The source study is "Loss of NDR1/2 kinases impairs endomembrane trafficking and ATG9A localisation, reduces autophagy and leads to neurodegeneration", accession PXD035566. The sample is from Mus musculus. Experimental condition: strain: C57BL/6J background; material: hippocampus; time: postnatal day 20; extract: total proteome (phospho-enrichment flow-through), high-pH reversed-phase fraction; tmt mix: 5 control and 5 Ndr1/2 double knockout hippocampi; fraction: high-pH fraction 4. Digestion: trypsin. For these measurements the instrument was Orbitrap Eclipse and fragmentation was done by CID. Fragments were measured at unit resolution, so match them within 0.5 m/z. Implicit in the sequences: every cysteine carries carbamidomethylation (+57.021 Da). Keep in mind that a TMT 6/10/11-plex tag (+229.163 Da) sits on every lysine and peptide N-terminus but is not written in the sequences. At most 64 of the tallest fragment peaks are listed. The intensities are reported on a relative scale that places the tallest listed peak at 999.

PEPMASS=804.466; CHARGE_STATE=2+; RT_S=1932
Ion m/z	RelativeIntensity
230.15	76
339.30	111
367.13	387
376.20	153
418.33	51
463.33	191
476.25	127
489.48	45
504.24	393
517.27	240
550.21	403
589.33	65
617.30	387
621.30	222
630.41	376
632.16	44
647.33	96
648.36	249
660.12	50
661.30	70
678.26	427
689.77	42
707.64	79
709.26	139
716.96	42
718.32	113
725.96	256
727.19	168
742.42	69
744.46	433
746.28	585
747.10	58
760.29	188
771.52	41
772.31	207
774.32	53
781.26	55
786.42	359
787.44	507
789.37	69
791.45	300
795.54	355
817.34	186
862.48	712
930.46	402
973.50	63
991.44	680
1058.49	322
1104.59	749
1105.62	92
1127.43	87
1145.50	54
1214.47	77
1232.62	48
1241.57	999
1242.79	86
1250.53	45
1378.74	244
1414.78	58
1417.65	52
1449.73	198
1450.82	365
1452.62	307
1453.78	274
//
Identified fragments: 367.13 [b1] | 376.20 [y1] | 463.33 [y2] | 476.25 [a2] | 504.24 [b2] | 550.21 [y3] | 589.33 [a3] | 617.30 [b3] | 621.30 [y9^2] | 661.30 [y4-NH3] | 678.26 [y4] | 718.32 [a4] | 746.28 [b4] | 747.10 [b4 isotope] | 774.32 [y5-NH3] | 789.37 [a5] | 791.45 [y5] | 795.54 [p-H2O^2] | 817.34 [b5] | 862.48 [y6] | 930.46 [b6] | 973.50 [y7-H2O] | 991.44 [y7] | 1058.49 [b7] | 1104.59 [y8] | 1105.62 [y8 isotope] | 1127.43 [b8-H2O] | 1145.50 [b8] | 1214.47 [b9-H2O] | 1232.62 [b9] | 1241.57 [y9]
ID: HHLEALQSSK
Posterior probability: 99%
Could also be: n/a
Modified residues: only the fixed ones | Chemical formula: C65[13C]8H120N18[15N]2O20 | Intensity explained: 61% | Bond coverage: 9 of 9 | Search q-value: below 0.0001 | Measured neutral mass: 1606.917 Da